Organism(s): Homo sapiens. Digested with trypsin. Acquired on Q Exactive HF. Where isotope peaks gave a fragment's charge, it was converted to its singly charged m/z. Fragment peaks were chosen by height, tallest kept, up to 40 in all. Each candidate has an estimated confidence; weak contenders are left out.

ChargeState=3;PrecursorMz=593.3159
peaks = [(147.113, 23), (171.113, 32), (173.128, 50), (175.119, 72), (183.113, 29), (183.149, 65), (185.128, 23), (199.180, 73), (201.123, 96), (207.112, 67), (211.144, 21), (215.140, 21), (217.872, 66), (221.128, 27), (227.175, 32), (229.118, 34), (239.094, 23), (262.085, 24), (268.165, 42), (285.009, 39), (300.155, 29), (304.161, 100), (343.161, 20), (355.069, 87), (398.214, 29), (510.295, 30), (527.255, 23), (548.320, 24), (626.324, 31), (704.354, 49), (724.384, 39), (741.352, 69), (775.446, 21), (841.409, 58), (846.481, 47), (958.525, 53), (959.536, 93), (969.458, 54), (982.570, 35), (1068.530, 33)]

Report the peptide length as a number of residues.
Peptide length = 17 residues.

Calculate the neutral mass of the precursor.
It comes to 1776.926 Da, via (m/z − 1.00728) × 3.

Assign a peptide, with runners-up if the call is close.
#1 LSPLGIEVDIDVEHGGK (99%)

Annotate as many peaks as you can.
147.113 y1 | 173.128 a2 | 183.113 b2-18 | 201.123 b2 | 268.165 internal PLG | 300.155 internal GIE | 398.214 y4 | 510.295 internal PLGIE | 527.255 y5 | 626.324 y6 | 741.352 y7 | 969.458 y9 | 1068.530 y10

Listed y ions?
y1, y4, y5, y6, y7, y9 and y10.